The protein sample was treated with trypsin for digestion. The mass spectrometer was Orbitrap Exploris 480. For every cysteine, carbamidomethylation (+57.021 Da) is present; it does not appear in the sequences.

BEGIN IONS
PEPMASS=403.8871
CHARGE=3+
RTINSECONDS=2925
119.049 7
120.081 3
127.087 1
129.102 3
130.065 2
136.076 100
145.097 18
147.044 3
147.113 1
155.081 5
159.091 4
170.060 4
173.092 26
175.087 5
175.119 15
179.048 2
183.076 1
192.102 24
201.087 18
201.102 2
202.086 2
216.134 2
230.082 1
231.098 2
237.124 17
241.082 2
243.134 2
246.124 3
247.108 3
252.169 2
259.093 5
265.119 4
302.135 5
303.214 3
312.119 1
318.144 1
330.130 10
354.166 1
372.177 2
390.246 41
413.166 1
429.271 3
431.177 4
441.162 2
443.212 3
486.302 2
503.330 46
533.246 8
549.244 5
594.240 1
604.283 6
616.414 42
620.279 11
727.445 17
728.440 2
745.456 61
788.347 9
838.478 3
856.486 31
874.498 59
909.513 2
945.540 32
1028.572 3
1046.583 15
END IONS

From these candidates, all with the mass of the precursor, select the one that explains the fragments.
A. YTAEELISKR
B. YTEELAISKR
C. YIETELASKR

The answer is A, YTAEELISKR.

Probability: 99%
Assigned peaks:
136.076 → imm. Y
145.097 → internal TA-CO
155.081 → internal TA-H2O
173.092 → internal TA
175.119 → y1
183.076 → internal AE-H2O
201.087 → internal AE
216.134 → internal SK
231.098 → internal EE-CO
237.124 → a2
241.082 → internal EE-H2O
243.134 → internal EL
247.108 → b2-H2O
252.169 → y4(2+)
259.093 → internal EE
265.119 → b2
302.135 → internal TAE
303.214 → y2
312.119 → internal AEE-H2O
318.144 → b3-H2O
330.130 → internal AEE
354.166 → internal EEL-H2O
372.177 → internal EEL
390.246 → y3
431.177 → internal TAEE
443.212 → internal AEEL
486.302 → y4-NH3
503.330 → y4
594.240 → b5
616.414 → y5
727.445 → y6-H2O
745.456 → y6
856.486 → y7-H2O
874.498 → y7
945.540 → y8
1028.572 → y9-H2O
1046.583 → y9